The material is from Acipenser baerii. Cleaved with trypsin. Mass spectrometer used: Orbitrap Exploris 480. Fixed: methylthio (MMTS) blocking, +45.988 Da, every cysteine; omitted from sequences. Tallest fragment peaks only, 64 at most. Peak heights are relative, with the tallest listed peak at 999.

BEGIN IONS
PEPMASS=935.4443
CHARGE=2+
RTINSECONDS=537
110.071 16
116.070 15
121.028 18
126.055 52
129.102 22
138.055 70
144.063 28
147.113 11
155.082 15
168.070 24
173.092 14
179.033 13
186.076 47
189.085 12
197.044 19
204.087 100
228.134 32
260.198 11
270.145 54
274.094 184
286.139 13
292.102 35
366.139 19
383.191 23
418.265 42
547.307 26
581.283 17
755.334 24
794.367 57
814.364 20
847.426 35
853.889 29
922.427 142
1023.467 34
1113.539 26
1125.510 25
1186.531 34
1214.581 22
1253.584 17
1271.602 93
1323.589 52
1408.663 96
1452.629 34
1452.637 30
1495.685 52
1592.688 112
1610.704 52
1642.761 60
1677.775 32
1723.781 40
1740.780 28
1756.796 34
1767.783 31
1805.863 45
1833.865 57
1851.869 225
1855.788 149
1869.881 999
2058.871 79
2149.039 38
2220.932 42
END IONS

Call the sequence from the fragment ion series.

For the precursor at m/z 935.4443 in charge state 2+, the neutral mass is 1868.874 Da.

y ions: C-terminus first, starting mass water plus a proton (19.018):
y1 147.113: +128.095 = K
y2 260.198: +113.085 = L/I
y4 418.265: +158.067 = perhaps A + S, or G + T (order unknown)
y5 547.307: +129.042 = E
y7 847.426: +300.119 = perhaps H + Y, or N + W (order unknown)
y9 1113.539: +266.113 = perhaps E + H (order unknown)
y10 1214.581: +101.042 = T
y11 1271.602: +57.021 = G
y12 1408.663: +137.061 = H
y13 1495.685: +87.022 = S
y14 1642.761: +147.076 = F
y15 1756.796: +114.035 = N
What remains between the final y ion and the whole peptide (MH+)? 113.09 = L/I

b ions in order from the N-terminus, measured from a proton (1.007):
b2 228.134: +227.127 = perhaps A + R, or L/I + N, or Q + V (order unknown)
b 1023.467: +795.333 = a gap (residues unknown)
b 1186.531: +163.064 = Y
b 1323.589: +137.058 = H
b 1452.629: +129.040 = E
b 1610.704: +158.075 = perhaps A + S, or G + T (order unknown)
b 1723.781: +113.077 = L/I
Remaining mass between the last b ion and MH+ - H2O: 128.09 = K

These steps get as far as LNFSHGT(266.113 Da)YHE(158.075 Da)LK, leaving the gaps open. Any L could be I.

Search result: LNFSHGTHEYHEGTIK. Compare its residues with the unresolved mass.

HE accounts for the 266.113 gap (calc. 266.102).
GT accounts for the 158.075 gap (calc. 158.069).
Calculated mass 1868.881 Da; observed 1868.874 Da.

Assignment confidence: 99%
Fragment assignments: 110.071 -> imm(H); 129.102 -> y1-H2O; 147.113 -> y1; 228.134 -> b2; 260.198 -> y2; 418.265 -> y4; 547.307 -> y5; 581.283 -> b5-H2O; 755.334 -> b13²⁺; 847.426 -> y7; 853.889 -> b15-NH3²⁺; 1023.467 -> b9; 1113.539 -> y9; 1186.531 -> b10; 1214.581 -> y10; 1253.584 -> y11-H2O; 1271.602 -> y11; 1323.589 -> b11; 1408.663 -> y12; 1452.629 -> b12; 1495.685 -> y13; 1592.688 -> b14-H2O; 1610.704 -> b14; 1642.761 -> y14; 1723.781 -> b15; 1756.796 -> y15; 1869.881 -> parent